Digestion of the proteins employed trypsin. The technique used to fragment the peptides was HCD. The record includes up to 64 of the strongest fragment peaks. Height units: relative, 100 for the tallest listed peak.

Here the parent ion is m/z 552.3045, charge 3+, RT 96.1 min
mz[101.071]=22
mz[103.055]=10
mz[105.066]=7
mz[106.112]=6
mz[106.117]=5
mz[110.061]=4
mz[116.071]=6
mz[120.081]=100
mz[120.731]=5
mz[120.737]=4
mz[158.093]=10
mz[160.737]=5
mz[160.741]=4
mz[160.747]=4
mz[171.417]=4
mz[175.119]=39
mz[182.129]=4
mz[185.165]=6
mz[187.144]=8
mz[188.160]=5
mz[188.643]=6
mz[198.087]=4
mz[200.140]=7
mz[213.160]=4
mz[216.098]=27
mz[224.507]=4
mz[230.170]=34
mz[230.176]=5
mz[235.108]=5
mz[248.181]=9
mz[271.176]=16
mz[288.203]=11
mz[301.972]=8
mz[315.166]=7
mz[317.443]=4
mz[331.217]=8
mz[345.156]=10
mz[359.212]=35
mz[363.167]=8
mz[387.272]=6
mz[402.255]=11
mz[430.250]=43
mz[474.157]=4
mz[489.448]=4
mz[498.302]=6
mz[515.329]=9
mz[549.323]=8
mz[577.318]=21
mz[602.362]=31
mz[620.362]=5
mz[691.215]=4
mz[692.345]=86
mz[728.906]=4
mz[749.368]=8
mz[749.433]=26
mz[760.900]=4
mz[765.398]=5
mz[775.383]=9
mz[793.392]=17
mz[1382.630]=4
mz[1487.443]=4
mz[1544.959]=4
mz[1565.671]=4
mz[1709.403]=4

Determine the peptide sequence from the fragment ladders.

The uncharged mass of the precursor at m/z 552.3045 (3+) is 1653.892 Da.

y series, reading in from the C-terminus, initial value water plus a proton (19.018):
y1 175.119: +156.101 = R
y2 288.203: +113.084 = L/I
y3 387.272: +99.069 = V
y4 515.329: +128.057 = Q
y5 602.362: +87.033 = S
y6 749.433: +147.071 = F
Delta mass, final y ion to intact peptide (MH+): 905.47 = a gap, not read here

The b series goes from the N-terminus, and its starting value is a proton (1.007):
b1 359.212: +358.205 = E with the terminal +229.16
b2 430.250: +71.038 = A
b3 577.318: +147.068 = F
b4 692.345: +115.027 = D
b5 793.392: +101.047 = T

Joining the ladders at b 793.392 and y 749.433: 113.08 = L/I

The peptide comes out as (tmt)-EAFDTIFSQVLR, calculated mass 1653.893 Da. Caveat: nothing in these steps tells L from I.

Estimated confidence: 99%
Assigned peaks: Imm-Q at 101.071; Imm-F at 120.081; y(1)-NH3 at 158.093; y(1) at 175.119; int. VL-CO at 185.165; int. SQ-H2O at 198.087; int. VL at 213.160; int. SQ at 216.098; tag ion at 230.170; int. FS at 235.108; y(2)-NH3 at 271.176; y(2) at 288.203; int. SQV at 315.166; a(1) at 331.217; int. FSQ-H2O at 345.156; b(1) at 359.212; int. FSQ at 363.167; y(3) at 387.272; a(2) at 402.255; b(2) at 430.250; y(4)-NH3 at 498.302; y(4) at 515.329; a(3) at 549.323; b(3) at 577.318; y(5) at 602.362; b(4) at 692.345; y(6) at 749.433; a(5) at 765.398; b(5)-H2O at 775.383; b(5) at 793.392